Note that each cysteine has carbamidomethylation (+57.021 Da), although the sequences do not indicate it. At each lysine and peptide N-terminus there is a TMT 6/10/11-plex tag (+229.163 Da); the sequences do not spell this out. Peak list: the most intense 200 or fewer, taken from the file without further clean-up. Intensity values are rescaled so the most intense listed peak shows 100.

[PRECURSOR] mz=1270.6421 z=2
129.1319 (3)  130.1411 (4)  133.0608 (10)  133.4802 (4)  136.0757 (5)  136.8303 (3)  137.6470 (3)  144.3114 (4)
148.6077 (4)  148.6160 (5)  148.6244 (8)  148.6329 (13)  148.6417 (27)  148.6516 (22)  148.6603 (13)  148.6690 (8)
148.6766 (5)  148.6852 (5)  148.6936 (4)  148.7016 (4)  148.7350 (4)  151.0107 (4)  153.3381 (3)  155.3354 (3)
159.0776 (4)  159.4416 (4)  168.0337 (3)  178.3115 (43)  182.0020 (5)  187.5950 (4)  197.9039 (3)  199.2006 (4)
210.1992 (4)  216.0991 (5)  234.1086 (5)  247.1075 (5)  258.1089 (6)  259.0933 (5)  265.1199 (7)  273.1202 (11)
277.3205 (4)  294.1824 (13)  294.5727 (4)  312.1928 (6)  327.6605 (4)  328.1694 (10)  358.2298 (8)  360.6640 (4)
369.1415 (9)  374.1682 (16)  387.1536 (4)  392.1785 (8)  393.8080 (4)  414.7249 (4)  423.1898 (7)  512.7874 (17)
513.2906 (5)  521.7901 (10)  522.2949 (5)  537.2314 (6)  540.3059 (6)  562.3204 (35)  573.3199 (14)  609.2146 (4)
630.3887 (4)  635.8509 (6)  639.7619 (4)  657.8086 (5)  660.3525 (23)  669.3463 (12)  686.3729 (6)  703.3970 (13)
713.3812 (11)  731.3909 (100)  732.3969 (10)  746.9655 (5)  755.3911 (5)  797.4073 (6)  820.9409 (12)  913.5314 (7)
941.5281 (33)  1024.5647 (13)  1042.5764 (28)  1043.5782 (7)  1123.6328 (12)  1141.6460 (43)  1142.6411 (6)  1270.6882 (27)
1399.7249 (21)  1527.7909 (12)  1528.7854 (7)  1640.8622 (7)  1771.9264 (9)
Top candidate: QSQSAPLTVEEQIMTIYTGTN
Reliability: very strong
Alternative assignments: none close
Modified residues: only the fixed ones
Chemical formula: C106[13C]4H179N26[15N]O39S
Theoretical neutral mass: 2539.2679 Da
Cleavages seen: 14 of 20
Protein: ATP synthase subunit alpha, chloroplastic (atpA, P56757)
Organism: Arabidopsis thaliana
Neutral mass: 2539.270 Da
Termini: one end was not made by the enzyme
Residues whose order the peaks leave open: S2-Q3, P6-L7, T15-Y17, T18-G19
Peak assignments:
- 129.13: reporter ion
- 130.14: reporter ion
- 133.06: y(1)
- 136.08: Y immonium
- 159.08: int(SA)
- 216.10: y(2)-H2O
- 234.11: y(2)
- 247.11: int(YT-H2O)
- 258.11: int(EQ)
- 259.09: int(EE)
- 265.12: int(YT)
- 273.12: y(3)-H2O
- 294.18: int(PLT-H2O)
- 312.19: int(PLT)
- 358.23: b(1)
- 369.14: int(EEQ-H2O)
- 374.17: y(4)-H2O
- 387.15: int(EEQ)
- 392.18: y(4)
- 423.19: int(YTGT)
- 537.23: y(5)-H2O
- 540.31: int(PLTVE)
- 573.32: b(3)
- 660.35: b(4)
- 669.35: int(PLTVEE)
- 703.40: a(5)
- 713.38: b(5)-H2O
- 731.39: b(5)
- 732.40: b(5) iso1
- 913.53: a(7)
- 941.53: b(7)
- 1024.56: b(8)-H2O
- 1042.58: b(8)
- 1043.58: b(8) iso1
- 1123.63: b(9)-H2O
- 1141.65: b(9)
- 1142.64: b(9) iso1
- 1399.72: b(11)
- 1527.79: b(12)
- 1528.79: b(12) iso1
- 1640.86: b(13)
- 1771.93: b(14)

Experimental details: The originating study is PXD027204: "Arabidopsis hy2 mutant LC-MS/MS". Source organism: Arabidopsis thaliana. Sample details: strain: Col-4; material: seedlings; genotype: wild type; medium: half-strength Murashige and Skoog, 1% sucrose, agar; fraction: 5. Cleavage enzyme: trypsin. Instrument and fragmentation method: Orbitrap Fusion Lumos, HCD.